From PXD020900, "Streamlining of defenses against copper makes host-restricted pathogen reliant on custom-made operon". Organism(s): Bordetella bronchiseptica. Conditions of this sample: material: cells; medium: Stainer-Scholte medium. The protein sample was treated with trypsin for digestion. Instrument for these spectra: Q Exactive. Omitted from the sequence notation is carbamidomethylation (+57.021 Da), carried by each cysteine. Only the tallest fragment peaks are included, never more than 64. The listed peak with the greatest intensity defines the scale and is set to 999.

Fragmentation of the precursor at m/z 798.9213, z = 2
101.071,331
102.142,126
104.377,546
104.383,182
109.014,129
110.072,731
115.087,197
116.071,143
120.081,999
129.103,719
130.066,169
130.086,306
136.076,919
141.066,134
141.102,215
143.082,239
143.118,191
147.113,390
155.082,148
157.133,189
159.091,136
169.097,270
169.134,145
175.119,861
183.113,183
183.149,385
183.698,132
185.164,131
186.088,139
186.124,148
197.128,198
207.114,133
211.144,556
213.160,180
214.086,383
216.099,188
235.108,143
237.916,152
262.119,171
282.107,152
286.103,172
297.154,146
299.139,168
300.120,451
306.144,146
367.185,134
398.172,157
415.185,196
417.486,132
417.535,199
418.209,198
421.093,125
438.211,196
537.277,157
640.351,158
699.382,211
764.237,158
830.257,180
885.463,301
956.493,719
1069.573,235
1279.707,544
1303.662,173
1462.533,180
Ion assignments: 175.119 is y1; 640.351 is y6; 885.463 is y9; 956.493 is y10; 1069.573 is y11; 1279.707 is y13; 415.185 is b4; 300.120 is b3-H2O; 216.099 is internal ASG; 110.072 is immonium H
Top hit: (+42.01)-SSTPLIASSAHLASGR
ID confidence: 90%
PTMs: acetylation on the N-terminus | Molecular formula: C67H113N21O24 | Calculated mass: 1595.8267 Da | Bond coverage: 7 of 15 | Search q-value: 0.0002 | Protein: Winged helix DNA-binding domain protein (L490_2795, A0ABR4RJR9) | Measured neutral mass: 1595.828 Da